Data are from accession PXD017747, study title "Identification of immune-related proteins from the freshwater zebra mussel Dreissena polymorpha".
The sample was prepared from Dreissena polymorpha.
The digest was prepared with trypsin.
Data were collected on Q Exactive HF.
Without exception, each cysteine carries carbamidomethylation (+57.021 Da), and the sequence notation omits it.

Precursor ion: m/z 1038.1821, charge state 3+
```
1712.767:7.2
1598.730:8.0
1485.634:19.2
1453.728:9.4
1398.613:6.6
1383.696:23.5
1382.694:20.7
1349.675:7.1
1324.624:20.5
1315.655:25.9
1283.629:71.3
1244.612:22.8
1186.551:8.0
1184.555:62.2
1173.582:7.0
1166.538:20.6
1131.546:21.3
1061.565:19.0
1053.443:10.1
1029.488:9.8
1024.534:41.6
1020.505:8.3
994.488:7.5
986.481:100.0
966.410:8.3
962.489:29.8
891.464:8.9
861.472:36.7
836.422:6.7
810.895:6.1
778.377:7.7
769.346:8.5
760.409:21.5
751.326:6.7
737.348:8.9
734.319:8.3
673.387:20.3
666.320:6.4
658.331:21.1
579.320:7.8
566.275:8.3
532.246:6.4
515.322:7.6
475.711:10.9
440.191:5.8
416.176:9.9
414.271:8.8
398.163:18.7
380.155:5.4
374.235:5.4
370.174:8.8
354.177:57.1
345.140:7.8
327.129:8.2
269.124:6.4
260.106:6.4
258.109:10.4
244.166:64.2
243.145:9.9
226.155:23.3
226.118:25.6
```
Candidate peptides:
* AGESAPQQPKPAGPDDLAVVCYTSGTTGLPK, probability 0.99
Modified residues: only the fixed ones
Elemental formula: C134H214N36O47S
Calculated mass: 3111.5183 Da
Precursor error: +2.0 ppm
Cleavages seen: 16 of 30
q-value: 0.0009
From protein: long-chain-fatty-acid--CoA ligase (DPMN_041282, A0A9D4CYI0)
Residues: 244-274
Taxon: Dreissena polymorpha
Neutral mass: 3111.524 Da
Order not fixed by the main ion series: A1-E3, P6-Q8, P9-K10, P11-L17, G25-T26, G28-L29, P30-K31
Matched peaks:
```
1712.767:7.2 none
1598.730:8.0 none
1485.634:19.2 none
1453.728:9.4 y14
1398.613:6.6 none
1383.696:23.5 y13 isotope
1382.694:20.7 y13
1349.675:7.1 none
1324.624:20.5 none
1315.655:25.9 none
1283.629:71.3 y12
1244.612:22.8 none
1186.551:8.0 none
1184.555:62.2 y11
1173.582:7.0 none
1166.538:20.6 y11-H2O
1131.546:21.3 none
1061.565:19.0 none
1053.443:10.1 none
1029.488:9.8 none
1024.534:41.6 y10
1020.505:8.3 none
994.488:7.5 b10
986.481:100.0 none
966.410:8.3 none
962.489:29.8 none
891.464:8.9 none
861.472:36.7 y9
836.422:6.7 none
810.895:6.1 none
778.377:7.7 none
769.346:8.5 b8
760.409:21.5 y8
751.326:6.7 b8-H2O
737.348:8.9 none
734.319:8.3 none
673.387:20.3 y7
666.320:6.4 none
658.331:21.1 none
579.320:7.8 PQQPK internal
566.275:8.3 none
532.246:6.4 none
515.322:7.6 y5
475.711:10.9 none
440.191:5.8 none
416.176:9.9 b5
414.271:8.8 y4
398.163:18.7 b5-H2O
380.155:5.4 none
374.235:5.4 none
370.174:8.8 none
354.177:57.1 PQQ internal
345.140:7.8 b4
327.129:8.2 b4-H2O
269.124:6.4 none
260.106:6.4 VC internal
258.109:10.4 b3
244.166:64.2 y2
243.145:9.9 none
226.155:23.3 y2-H2O
226.118:25.6 PQ internal
```